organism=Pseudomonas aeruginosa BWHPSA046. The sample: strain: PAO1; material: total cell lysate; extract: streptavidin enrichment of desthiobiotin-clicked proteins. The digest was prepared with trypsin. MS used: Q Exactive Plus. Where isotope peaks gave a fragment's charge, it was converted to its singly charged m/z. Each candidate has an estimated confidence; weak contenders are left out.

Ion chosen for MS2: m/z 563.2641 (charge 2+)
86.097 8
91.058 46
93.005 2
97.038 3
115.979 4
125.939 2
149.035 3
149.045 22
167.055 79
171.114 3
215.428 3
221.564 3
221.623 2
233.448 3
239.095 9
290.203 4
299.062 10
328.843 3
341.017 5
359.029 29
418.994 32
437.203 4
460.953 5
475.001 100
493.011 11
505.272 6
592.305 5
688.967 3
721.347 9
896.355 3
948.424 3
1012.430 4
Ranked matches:
1) LGSM(ox)ESTAASR (prob. 90%)
Modifications: oxidation on M4 | Calculated monoisotopic mass: 1124.5132 Da | Precursor mass error: +0.4 ppm | Cleavages seen: 5 of 10 | Protein match: HTH-type transcriptional regulator NmoR (nmoR, Q9HWH8) | Taxon: Pseudomonas aeruginosa
Fragment assignments: {"721.347": "y7", "86.097": "L/I immonium", "505.272": "y5", "592.305": "y6", "1012.430": "y10", "171.114": "b2"}